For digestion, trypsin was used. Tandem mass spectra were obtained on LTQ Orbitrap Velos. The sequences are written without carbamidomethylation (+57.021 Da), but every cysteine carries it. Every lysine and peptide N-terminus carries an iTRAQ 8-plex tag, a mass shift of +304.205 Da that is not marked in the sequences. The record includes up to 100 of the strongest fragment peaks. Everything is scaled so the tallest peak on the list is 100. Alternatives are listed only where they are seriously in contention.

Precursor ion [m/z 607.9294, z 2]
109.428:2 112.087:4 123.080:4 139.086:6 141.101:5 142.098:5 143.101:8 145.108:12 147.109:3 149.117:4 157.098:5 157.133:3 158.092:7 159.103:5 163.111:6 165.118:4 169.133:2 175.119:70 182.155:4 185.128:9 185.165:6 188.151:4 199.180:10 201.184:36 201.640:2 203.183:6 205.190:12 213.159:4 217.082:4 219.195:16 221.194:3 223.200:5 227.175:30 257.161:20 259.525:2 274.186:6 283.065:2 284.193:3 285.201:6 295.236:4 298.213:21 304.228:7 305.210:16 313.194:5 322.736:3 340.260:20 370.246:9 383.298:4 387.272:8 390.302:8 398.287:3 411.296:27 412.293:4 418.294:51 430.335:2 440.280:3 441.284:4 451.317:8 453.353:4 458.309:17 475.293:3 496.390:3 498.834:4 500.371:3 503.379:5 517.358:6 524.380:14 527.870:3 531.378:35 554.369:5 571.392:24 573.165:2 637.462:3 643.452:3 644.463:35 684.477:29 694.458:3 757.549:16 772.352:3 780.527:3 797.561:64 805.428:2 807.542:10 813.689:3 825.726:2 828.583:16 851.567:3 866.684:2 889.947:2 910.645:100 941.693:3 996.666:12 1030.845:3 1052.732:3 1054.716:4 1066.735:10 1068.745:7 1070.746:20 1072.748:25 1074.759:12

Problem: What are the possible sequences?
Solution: LLLLALVR, 99%

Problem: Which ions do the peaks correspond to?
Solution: y1+ 175.119, y7+ 797.561, b1+ 418.294, b3+ 644.463, b2+ 531.378, internal-LL 227.175, y6+ 684.477, internal-LLLA 411.296, y5+ 571.392, internal-LLA 298.213, internal-LLL 340.260, y2-NH3+ 257.161, y4+ 458.309, b5+ 828.583, b4+ 757.549, cleaved tag 305.210, internal-LL-CO 199.180, y3-NH3+ 370.246, internal-LA 185.128, y3+ 387.272, a1+ 390.302, y1-NH3+ 158.092, y2+ 274.186, internal-LV-CO 185.165, y5-NH3+ 554.369, internal-LV 213.159, immonium R-NH3 112.087, y4-NH3+ 441.284, y7-NH3+ 780.527, internal-LA-CO 157.133

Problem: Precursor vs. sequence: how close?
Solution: Taking 607.9287 as the calculated m/z, the error equals +1.1 ppm.

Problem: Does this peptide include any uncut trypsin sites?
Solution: Zero.